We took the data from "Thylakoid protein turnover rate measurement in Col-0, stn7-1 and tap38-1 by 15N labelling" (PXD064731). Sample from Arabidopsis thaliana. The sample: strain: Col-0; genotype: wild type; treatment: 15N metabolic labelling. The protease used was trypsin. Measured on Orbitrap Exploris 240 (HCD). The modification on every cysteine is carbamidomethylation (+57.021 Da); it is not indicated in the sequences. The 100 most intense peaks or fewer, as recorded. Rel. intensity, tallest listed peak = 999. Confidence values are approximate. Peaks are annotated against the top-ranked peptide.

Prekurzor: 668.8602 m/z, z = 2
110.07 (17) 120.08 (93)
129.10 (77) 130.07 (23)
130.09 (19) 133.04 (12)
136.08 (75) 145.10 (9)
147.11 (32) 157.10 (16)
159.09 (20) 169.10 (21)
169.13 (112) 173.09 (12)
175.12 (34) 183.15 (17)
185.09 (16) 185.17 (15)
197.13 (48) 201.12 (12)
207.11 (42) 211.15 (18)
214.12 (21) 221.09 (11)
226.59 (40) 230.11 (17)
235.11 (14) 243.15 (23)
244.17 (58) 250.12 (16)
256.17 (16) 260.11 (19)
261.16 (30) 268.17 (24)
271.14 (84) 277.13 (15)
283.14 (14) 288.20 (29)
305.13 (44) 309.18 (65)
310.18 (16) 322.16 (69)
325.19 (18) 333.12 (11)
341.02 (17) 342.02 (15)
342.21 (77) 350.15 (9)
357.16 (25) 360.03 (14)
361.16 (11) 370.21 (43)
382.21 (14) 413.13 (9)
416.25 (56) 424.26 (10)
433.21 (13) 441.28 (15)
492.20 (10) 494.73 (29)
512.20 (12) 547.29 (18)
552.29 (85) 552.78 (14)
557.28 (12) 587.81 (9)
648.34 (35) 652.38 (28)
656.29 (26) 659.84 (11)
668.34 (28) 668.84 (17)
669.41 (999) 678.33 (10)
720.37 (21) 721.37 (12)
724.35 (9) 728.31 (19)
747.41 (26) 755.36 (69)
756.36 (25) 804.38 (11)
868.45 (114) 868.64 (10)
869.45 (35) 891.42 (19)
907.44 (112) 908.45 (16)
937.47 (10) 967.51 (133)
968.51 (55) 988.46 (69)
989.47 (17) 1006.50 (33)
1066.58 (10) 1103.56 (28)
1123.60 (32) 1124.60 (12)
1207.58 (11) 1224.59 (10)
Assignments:
* 147.11 = y1+
* 244.17 = y2+
* 656.29 = y6+
* 755.36 = y7+
* 868.45 = y8+
* 967.51 = y9+
* 1066.58 = y10+
* 1123.60 = y11+
* 214.12 = b3+
* 271.14 = b4+
* 370.21 = b5+
* 129.10 = y1-H2O+
* 130.09 = y1-NH3+
* 243.15 = a4+
* 342.21 = a5+
* 256.17 = internal VGV
* 413.13 = internal N(-17.03)GEE
* 756.36 = y7+ isotope
* 869.45 = y8+ isotope
* 968.51 = y9+ isotope
* 1124.60 = y11+ isotope
What it could be:
  GGVGVVIVN(-17.03)GEEPK - 0.70
  another sequence or form - 0.30